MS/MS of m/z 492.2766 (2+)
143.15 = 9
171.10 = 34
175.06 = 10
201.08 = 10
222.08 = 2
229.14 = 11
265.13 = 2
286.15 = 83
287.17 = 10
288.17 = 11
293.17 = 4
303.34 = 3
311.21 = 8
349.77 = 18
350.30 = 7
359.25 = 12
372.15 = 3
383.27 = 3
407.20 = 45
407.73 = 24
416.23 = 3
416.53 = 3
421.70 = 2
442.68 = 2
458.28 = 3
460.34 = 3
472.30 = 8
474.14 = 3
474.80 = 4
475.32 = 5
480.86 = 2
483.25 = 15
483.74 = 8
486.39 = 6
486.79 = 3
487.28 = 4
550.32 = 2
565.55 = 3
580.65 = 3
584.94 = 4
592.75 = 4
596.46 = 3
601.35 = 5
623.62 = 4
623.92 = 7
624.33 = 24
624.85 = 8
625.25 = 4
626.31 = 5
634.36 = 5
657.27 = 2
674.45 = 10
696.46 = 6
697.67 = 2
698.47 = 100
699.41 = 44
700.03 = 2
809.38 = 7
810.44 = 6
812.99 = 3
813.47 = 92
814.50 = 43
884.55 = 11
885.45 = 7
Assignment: VADPELAIR [0.99]
Monoisotopic mass: 982.5447 Da; Error: -6.2 ppm; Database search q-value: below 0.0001; Observed mass: 982.539 Da
Explained peaks: 143.15 a2; 171.10 b2; 175.06 y1; 286.15 b3; 288.17 y2; 349.77 y6(2+); 359.25 y3; 383.27 b4; 407.20 y7(2+); 472.30 y4; 483.25 precursor-18(2+); 601.35 y5; 696.46 b7; 698.47 y6; 699.41 y6 isotope; 809.38 b8; 813.47 y7; 814.50 y7 isotope; 884.55 y8; 885.45 y8 isotope

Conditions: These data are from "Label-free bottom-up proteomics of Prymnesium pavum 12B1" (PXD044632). Sample origin: Prymnesium parvum. Conditions of this sample: strain: 12B1; material: lyophilized cell pellet; extract: tryptic peptides (urea/SDS lysate). The protease here was trypsin. Instrument: Orbitrap Fusion (fragmentation by CID). Fragment masses are of low resolution, good to about 0.5 m/z.